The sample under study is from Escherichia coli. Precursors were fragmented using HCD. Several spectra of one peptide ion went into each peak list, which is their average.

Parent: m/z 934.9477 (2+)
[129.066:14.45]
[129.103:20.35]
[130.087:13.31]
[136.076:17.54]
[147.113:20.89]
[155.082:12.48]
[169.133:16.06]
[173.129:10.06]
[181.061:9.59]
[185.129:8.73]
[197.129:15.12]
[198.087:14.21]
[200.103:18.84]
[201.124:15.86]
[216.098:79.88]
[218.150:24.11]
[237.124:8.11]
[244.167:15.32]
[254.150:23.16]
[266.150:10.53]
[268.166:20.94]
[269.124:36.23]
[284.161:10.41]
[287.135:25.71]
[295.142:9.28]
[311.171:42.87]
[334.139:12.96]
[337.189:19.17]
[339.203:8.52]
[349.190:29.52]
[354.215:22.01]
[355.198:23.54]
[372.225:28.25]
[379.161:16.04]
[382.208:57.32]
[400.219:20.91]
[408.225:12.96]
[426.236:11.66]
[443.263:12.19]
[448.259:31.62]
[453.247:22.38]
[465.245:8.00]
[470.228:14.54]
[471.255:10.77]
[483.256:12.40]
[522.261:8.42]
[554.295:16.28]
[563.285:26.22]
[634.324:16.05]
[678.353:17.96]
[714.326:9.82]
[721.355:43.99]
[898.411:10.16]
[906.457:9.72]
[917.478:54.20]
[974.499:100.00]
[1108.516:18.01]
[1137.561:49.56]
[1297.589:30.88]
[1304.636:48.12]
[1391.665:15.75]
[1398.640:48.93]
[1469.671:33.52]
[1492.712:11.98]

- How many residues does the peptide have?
  The peptide is 19 residues long.

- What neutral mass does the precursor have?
  Taking the proton mass 1.00728 off the m/z and then multiplying by 2 gives 1867.881 Da.

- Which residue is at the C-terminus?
  K, that is, lysine.

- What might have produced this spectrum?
  - AGASLATC[+57.0215]YGPVSADVMAK (confidence 99%)

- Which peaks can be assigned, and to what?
  974.50 → y10
216.10 → int GAS
382.21 → b5-H2O
917.48 → y9
1137.56 → y11
1398.64 → y13
721.36 → y7
269.12 → b4-H2O
1469.67 → y14
448.26 → y4
1297.59 → y12
349.19 → y3
372.23 → a5
563.29 → y5
287.14 → b4
218.15 → y2
355.20 → int PVSA
254.15 → int GPV
453.25 → b6-H2O
400.22 → b5
147.11 → y1
129.10 → y1-H2O
200.10 → b3
136.08 → immonium Y
554.30 → b7-H2O
169.13 → int PV-CO
634.32 → y6
201.12 → y2-NH3
197.13 → int PV
470.23 → int PVSAD
129.07 → b2
198.09 → int GAS-H2O
130.09 → y1-NH3
155.08 → int GP
443.26 → a6
471.26 → b6
266.15 → int PVS-H2O
284.16 → int PVS
714.33 → b8-H2O
185.13 → int LA